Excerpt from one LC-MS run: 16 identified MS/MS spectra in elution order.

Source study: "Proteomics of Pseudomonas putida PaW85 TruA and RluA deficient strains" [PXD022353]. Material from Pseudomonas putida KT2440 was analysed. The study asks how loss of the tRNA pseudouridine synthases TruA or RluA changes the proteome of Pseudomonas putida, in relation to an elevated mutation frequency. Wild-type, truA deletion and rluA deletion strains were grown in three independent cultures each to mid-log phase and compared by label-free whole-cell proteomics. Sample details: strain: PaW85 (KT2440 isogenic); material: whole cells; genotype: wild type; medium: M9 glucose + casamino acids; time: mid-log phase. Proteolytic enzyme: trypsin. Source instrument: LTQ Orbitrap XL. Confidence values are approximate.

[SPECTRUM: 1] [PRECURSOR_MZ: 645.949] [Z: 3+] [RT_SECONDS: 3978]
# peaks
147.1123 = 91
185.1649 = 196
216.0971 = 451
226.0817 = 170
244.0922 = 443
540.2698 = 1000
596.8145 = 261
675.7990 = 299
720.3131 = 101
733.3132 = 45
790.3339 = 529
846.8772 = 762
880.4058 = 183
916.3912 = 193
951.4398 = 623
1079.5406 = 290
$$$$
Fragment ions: 147.1123 = y1 +K, 720.3131 = y6, 675.7990 = y11^2, 733.3132 = y12^2 +D, 790.3339 = y13^2 +N, 846.8772 = y14^2 +L, 244.0922 = b2 +NE, 226.0817 = b2-H2O, 216.0971 = a2
Potential peptides:
* NELNDERVMDSNDQEK - fairly high, 90%

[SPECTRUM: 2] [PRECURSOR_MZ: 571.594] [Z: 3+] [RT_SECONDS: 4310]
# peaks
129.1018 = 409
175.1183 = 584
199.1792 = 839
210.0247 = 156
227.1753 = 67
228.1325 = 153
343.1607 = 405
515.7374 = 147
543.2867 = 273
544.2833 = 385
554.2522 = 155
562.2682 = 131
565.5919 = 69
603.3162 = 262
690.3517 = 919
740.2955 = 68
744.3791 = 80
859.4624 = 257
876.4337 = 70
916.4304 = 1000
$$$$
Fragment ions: 175.1183 = y1 +R, 603.3162 = y6, 690.3517 = y7 +S, 876.4337 = y8 +W, 740.2955 = b6, 565.5919 = precursor-H2O^3
Potential peptides:
* EDDRHSPWSGSNGLR - fairly high, 90%

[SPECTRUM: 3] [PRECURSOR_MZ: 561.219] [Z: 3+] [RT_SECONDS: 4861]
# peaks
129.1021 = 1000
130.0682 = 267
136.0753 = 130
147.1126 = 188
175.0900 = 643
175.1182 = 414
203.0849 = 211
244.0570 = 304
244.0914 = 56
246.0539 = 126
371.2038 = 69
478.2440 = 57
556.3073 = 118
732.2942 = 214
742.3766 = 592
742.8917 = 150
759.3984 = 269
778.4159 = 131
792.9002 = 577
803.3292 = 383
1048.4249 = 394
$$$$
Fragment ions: 147.1126 = y1 +K, 371.2038 = y3 +HS, 732.2942 = y6 +DMD, 803.3292 = y7 +A, 1048.4249 = y10 +GGM, 203.0849 = b2 +MA, 129.1021 = y1-H2O, 175.0900 = a2
Potential peptides:
* MAGMDQGGMADMDHSK - fairly high, 90%

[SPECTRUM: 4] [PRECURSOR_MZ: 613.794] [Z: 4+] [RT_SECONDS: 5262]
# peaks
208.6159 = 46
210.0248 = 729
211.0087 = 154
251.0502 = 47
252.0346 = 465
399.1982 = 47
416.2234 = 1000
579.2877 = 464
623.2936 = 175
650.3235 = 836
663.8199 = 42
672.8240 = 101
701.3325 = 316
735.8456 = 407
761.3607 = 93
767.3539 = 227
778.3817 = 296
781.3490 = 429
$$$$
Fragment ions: 416.2234 = y4, 208.6159 = y4^2, 579.2877 = y5 +Y, 650.3235 = y6 +A, 778.3817 = y7 +Q, 623.2936 = b12^2, 672.8240 = b13^2 +V, 701.3325 = b14^2 +G, 781.3490 = b15^2 +C[Carbamidomethyl], 399.1982 = y4-NH3, 761.3607 = y7-NH3, 663.8199 = b13-H2O^2
Potential peptides:
* TALAHQPHAC[Carbamidomethyl]GTVGC[Carbamidomethyl]LQAYPGSR - fairly high, 90%

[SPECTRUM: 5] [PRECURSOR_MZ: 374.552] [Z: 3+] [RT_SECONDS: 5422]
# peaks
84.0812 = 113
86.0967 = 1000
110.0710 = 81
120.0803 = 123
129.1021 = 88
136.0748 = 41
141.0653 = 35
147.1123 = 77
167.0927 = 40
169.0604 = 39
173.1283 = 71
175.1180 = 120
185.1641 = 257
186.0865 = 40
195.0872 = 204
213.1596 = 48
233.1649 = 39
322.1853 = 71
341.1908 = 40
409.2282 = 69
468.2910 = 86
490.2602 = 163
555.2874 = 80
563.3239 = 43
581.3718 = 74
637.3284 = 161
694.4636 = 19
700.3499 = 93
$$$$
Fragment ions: 147.1123 = y1 +K, 468.2910 = y4 +AHL, 581.3718 = y5 +L, 694.4636 = y6 +L, 186.0865 = b2 +AN, 129.1021 = y1-H2O, 169.0604 = b2-NH3, 637.3284 = b6-NH3, 322.1853 = internal-LAH, 84.0812 = imm(K-NH3), 86.0967 = imm(L/I), 110.0710 = imm(H)
Potential peptides:
* ANNQLLAHLK - high, 99%

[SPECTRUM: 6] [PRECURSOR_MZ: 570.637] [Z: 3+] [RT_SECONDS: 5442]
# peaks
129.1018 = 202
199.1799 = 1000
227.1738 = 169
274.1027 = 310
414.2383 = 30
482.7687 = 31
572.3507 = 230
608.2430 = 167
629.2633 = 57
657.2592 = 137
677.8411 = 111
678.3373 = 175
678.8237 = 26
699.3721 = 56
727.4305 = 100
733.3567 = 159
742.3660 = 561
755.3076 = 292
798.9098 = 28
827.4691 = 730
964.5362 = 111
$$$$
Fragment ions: 827.4691 = y7, 414.2383 = y7^2, 964.5362 = y8 +H, 482.7687 = y8^2, 677.8411 = y12^2, 742.3660 = y13^2 +E, 798.9098 = y14^2 +I, 227.1738 = b2 +LI, 129.1018 = y1-H2O, 733.3567 = y13-H2O^2, 199.1799 = a2, 678.3373 = y12^2 M+1
Potential peptides:
* LIEGDAFHPAENIRK - fairly high, 90%

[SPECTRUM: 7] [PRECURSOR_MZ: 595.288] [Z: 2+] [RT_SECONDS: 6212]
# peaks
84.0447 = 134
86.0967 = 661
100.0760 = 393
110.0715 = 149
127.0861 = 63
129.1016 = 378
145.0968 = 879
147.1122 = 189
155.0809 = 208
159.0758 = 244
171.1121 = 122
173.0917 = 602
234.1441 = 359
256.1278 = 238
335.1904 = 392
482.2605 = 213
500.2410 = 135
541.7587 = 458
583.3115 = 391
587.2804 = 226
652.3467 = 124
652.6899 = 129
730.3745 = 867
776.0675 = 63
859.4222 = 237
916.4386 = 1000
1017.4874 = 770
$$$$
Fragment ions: 147.1122 = y1 +K, 234.1441 = y2 +S, 335.1904 = y3 +T, 482.2605 = y4 +F, 583.3115 = y5 +T, 730.3745 = y6 +F, 859.4222 = y7 +E, 916.4386 = y8 +G, 1017.4874 = y9 +T, 173.0917 = b2 +AT, 129.1016 = y1-H2O, 500.2410 = y9-H2O^2, 155.0809 = b2-H2O, 256.1278 = b3-H2O, 145.0968 = a2, 159.0758 = internal-TG, 84.0447 = imm(E-H2O)
Potential peptides:
* ATTGEFTFTSK - high, 99%

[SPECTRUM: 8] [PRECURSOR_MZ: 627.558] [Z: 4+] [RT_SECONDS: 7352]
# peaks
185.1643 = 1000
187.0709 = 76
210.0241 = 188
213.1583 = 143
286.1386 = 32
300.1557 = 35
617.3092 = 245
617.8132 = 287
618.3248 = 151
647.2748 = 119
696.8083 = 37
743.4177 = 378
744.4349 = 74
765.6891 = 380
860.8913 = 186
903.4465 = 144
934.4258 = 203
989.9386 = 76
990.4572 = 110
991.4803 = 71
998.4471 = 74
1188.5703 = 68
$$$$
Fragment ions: 743.4177 = y6, 903.4465 = y7 +C[Carbamidomethyl], 1188.5703 = y10 +GEV, 860.8913 = y14^2, 934.4258 = y15^2 +F, 998.4471 = y16^2 +Q, 765.6891 = y19^3 +DAL, 213.1583 = b2 +LV, 989.9386 = y16-NH3^2, 185.1643 = a2, 187.0709 = internal-DA, 286.1386 = internal-VDA, 300.1557 = internal-DAL
Potential peptides:
* LVDALQFHEEHGEVC[Carbamidomethyl]PANWKK - fairly high, 90%

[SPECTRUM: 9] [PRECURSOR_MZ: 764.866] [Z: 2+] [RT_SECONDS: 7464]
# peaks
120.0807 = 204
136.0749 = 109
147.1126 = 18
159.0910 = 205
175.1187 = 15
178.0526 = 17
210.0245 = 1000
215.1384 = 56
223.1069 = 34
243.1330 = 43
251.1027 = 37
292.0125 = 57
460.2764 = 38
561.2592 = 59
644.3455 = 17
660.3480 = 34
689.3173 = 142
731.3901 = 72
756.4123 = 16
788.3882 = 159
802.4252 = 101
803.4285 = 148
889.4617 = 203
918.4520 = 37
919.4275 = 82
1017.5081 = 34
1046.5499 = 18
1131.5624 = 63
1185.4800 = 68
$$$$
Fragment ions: 147.1126 = y1 +K, 460.2764 = y4 +AIE, 660.3480 = y6 +AE, 731.3901 = y7 +A, 802.4252 = y8 +A, 889.4617 = y9 +S, 1131.5624 = y11 +NQ, 251.1027 = b2 +YS, 223.1069 = a2, 120.0807 = imm(F), 136.0749 = imm(Y)
Potential peptides:
* YSFNQSAAAEAIEK - high, 99%

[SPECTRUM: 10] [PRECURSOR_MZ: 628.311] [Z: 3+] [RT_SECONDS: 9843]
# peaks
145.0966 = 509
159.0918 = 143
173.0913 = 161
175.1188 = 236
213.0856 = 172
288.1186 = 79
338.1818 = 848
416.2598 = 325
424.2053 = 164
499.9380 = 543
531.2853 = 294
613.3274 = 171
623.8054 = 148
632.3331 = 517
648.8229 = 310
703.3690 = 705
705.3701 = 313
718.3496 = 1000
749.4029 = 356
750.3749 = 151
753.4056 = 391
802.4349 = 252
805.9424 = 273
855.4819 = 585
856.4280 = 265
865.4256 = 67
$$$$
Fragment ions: 175.1188 = y1 +R, 648.8229 = y12^2, 705.3701 = y13^2 +L, 173.0913 = b2 +TA, 288.1186 = b3 +D, 145.0966 = a2, 159.0918 = imm(W)
Potential peptides:
* TADWLAEHFHTALSGAR - fairly high, 90%

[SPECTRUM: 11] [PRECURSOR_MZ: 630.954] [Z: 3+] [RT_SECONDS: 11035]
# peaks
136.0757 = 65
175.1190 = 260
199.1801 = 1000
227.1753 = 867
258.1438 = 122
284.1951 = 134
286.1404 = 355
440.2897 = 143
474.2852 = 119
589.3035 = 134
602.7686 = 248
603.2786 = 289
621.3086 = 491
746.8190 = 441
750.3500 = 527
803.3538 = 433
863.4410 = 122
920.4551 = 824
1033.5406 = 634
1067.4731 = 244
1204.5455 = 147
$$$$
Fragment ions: 175.1190 = y1 +R, 474.2852 = y3 +LW, 589.3035 = y4 +D, 1067.4731 = y8, 1204.5455 = y9 +H, 602.7686 = y9^2, 746.8190 = y11^2 +C[Carbamidomethyl]Q, 803.3538 = y12^2 +I, 286.1404 = b3 +DGL, 258.1438 = a3, 284.1951 = internal-GLI
Potential peptides:
* DGLIC[Carbamidomethyl]QHDDTFDLWR - high, 99%
Apparently also in the isolation window: LLLGLEFGNQR (2+), giving 227.1753 = b2, 621.3086 = y5, 750.3500 = y6, 863.4410 = y7, 920.4551 = y8, 1033.5406 = y9

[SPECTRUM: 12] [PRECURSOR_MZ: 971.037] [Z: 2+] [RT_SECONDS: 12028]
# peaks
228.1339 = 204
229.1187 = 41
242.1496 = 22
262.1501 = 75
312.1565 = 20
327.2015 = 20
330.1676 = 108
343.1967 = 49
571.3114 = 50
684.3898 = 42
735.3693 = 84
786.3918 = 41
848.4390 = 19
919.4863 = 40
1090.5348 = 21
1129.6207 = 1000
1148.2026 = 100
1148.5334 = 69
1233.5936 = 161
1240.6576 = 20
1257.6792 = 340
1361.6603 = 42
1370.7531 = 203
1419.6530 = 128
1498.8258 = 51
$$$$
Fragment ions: 735.3693 = y7, 848.4390 = y8 +I, 919.4863 = y9 +A, 1129.6207 = y11 +PL, 1257.6792 = y12 +Q, 1370.7531 = y13 +L, 1498.8258 = y14 +Q, 229.1187 = b2 +VE, 330.1676 = b3 +T, 571.3114 = b5 +LQ, 684.3898 = b6 +L, 1240.6576 = y12-NH3, 312.1565 = b3-H2O, 242.1496 = internal-LQ, 343.1967 = internal-TLQ
Potential peptides:
* VETLQLQPLAISSELSGR - high, 99%

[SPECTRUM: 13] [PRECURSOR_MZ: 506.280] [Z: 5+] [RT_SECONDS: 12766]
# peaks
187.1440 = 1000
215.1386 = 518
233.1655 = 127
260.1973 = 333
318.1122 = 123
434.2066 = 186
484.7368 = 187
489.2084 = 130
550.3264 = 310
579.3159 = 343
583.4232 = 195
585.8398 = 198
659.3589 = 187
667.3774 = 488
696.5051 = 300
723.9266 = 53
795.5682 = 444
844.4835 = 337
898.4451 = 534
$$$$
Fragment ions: 260.1973 = y2 +LK, 844.4835 = y7, 550.3264 = y10^2 +AAI, 585.8398 = y11^2 +A, 667.3774 = y12^2 +Y, 723.9266 = y13^2 +L, 659.3589 = y18^3, 215.1386 = b2 +LT, 187.1440 = a2
Potential peptides:
* LTLSHSASHFLYAAAIGLREELK - fairly high, 90%

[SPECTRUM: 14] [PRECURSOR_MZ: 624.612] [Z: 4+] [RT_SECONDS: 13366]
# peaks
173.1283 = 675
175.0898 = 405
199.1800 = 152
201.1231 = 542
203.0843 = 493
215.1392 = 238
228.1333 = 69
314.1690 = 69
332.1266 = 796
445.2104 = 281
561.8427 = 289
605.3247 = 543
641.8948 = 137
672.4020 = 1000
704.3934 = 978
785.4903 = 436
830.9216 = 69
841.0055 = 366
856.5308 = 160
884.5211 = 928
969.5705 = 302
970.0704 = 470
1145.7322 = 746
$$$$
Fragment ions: 1145.7322 = y10, 641.8948 = y11^2 +H, 841.0055 = y15^2, 884.5211 = y16^2 +S, 969.5705 = y18^2 +GL, 203.0843 = b2 +MA, 332.1266 = b3 +E, 445.2104 = b4 +I, 175.0898 = a2, 173.1283 = internal-LS-CO, 201.1231 = internal-LS, 314.1690 = internal-AEI, 970.0704 = y18^2 M+1
Potential peptides:
* MAEIIGLSGLEVHPLVLATYLKK - fairly high, 90%

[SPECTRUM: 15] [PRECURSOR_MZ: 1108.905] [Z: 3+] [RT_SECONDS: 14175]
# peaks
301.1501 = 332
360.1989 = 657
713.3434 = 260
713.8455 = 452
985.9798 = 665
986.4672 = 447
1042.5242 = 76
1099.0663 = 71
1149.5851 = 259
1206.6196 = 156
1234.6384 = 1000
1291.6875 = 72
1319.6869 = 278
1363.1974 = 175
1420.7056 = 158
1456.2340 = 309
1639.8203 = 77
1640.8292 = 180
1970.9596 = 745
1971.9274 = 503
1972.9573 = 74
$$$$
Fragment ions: 360.1989 = y3 +GQR, 1970.9596 = y19, 985.9798 = y19^2, 1042.5242 = y20^2 +L, 1099.0663 = y21^2 +L, 1149.5851 = y22^2 +T, 1234.6384 = y24^2 +GL, 1319.6869 = y26^2 +GI, 1363.1974 = y27^2 +S, 1420.7056 = y28^2 +D, 1456.2340 = y29^2 +A, 301.1501 = internal-SAAA
Potential peptides:
* ISAAAADSGIGLTLLPVLYSHAGFGGQAPNDGQR - fairly high, 90%

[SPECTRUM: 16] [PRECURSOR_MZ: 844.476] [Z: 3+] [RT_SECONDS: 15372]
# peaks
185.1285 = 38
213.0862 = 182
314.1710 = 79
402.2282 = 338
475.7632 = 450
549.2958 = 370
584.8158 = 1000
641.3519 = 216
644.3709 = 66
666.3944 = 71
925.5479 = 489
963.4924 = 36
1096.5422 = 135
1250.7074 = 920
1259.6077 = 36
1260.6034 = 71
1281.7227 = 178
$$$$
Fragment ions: 644.3709 = y5, 925.5479 = y8 +PAI, 1250.7074 = y11 +PDL, 666.3944 = b6, 402.2282 = b7^2 +H, 475.7632 = b8^2 +F, 549.2958 = b9^2 +F, 584.8158 = b10^2 +A, 1281.7227 = b11 +L, 641.3519 = b11^2, 314.1710 = y5-NH3^2, 185.1285 = internal-AI, 213.0862 = internal-PD
Potential peptides:
* LRPAIDHFFALPDLPAIVEQLR - fairly high, 90%